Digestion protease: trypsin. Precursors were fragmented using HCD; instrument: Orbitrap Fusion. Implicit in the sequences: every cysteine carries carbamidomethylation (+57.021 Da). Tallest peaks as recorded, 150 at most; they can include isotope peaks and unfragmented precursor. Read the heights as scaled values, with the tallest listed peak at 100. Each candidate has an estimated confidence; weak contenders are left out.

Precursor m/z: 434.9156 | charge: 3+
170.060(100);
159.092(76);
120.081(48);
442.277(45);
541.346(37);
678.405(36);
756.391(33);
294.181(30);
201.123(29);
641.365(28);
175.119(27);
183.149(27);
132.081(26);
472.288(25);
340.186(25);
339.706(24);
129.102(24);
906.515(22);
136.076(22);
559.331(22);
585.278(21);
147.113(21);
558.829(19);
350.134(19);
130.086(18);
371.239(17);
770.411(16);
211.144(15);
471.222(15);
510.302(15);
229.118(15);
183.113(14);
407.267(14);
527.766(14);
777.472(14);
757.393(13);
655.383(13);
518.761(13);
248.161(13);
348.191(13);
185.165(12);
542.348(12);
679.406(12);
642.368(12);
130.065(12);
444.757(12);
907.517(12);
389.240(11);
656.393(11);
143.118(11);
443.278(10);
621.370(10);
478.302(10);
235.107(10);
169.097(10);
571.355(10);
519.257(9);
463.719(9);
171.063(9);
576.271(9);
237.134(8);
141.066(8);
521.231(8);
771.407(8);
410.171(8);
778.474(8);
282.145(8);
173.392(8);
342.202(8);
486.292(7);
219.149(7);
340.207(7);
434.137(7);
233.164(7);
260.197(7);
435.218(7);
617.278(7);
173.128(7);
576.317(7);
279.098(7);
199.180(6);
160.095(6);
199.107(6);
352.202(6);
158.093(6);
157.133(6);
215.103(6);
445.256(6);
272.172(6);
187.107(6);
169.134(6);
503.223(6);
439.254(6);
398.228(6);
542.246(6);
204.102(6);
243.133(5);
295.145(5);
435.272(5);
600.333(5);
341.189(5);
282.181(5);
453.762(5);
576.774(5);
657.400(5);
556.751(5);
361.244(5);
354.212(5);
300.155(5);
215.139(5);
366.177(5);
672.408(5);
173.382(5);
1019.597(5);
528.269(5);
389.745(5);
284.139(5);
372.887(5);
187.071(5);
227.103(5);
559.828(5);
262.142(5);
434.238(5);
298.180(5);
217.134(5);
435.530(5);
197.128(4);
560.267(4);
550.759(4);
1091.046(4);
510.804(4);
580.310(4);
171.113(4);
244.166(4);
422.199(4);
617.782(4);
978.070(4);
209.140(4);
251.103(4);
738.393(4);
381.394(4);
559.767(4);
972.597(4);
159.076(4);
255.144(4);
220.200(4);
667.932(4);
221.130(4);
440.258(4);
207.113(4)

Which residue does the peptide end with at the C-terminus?
Arginine (R).

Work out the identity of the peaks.
175.119 y1 +R; 371.239 y3 +PV; 442.277 y4 +A; 541.346 y5 +V; 678.405 y6 +H; 339.706 y6²⁺; 777.472 y7 +V; 389.240 y7²⁺; 906.515 y8 +E; 453.762 y8²⁺; 1019.597 y9 +L; 510.302 y9²⁺; 558.829 y10²⁺ +P; 372.887 y10³⁺; 284.139 b2 +WP; 158.093 y1-NH3; 354.212 y3-NH3; 444.757 y8-H2O²⁺; 340.186 internal-PLE; 342.202 internal-LEV; 366.177 internal-EVH; 439.254 internal-PLEV; 576.317 internal-PLEVH; 159.092 immonium W; 160.095 immonium W isotope; 340.207 y6²⁺ isotope; 341.189 internal-PLE isotope; 389.745 y7²⁺ isotope; 443.278 y4 isotope; 445.256 y8-H2O²⁺ isotope; 510.804 y9²⁺ isotope; 542.348 y5 isotope; 559.331 y10²⁺ isotope; 559.828 y10²⁺ 2nd isotope; 679.406 y6 isotope; 778.474 y7 isotope; 907.517 y8 isotope

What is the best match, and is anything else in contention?
WPLEVHVAPVR
Probability: 0.99